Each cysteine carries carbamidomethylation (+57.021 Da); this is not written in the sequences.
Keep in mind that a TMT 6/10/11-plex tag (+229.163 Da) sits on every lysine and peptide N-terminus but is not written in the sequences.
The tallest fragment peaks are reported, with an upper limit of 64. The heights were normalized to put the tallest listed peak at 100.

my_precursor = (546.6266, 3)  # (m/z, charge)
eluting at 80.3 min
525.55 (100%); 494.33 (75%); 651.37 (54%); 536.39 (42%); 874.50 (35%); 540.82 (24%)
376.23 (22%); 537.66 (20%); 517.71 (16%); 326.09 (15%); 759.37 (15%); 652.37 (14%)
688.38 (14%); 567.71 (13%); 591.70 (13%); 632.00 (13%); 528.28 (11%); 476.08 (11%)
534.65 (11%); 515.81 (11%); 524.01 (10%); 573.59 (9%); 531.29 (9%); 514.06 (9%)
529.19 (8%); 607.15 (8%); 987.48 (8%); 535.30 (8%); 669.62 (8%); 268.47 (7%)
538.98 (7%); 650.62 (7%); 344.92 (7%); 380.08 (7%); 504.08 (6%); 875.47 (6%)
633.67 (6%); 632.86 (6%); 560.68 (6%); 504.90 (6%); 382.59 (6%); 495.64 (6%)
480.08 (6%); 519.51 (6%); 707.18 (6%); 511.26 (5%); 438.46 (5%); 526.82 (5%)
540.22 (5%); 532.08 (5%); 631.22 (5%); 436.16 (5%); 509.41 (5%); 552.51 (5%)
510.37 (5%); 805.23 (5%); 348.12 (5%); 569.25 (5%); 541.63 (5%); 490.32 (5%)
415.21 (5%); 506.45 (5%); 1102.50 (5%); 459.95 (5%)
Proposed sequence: MEVVADIDCK
Assignment confidence: very strong
Other possibilities: n/a
Share of listed intensity explained: 57%
Bond coverage: 8 of 9
Species: Mus musculus
Precursor neutral mass: 1636.858 Da
Interpreted peaks: 326.09: y3^2+, 376.23: y1, 476.08: y6^2+, 490.32: b2, 494.33: b7^2+, 525.55: y7^2+, 536.39: y2, 540.82: parent-18^3+, 632.00: b9^2+, 651.37: y3, 652.37: y3 isotope, 688.38: b4, 759.37: b5, 874.50: b6, 875.47: b6 isotope, 987.48: b7, 1102.50: b8

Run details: Organisms in this study: Homo sapiens and Mus musculus. Recorded for this sample: material: hippocampus; tmt channels: Ubqln2 knockout and wild type littermates mixed; method: TMT10-plex SPS-MS3, Orbitrap Fusion; fraction: 2. The protease used was trypsin. Fragmentation used: CID. The fragment scans are low resolution (about ±0.5 m/z).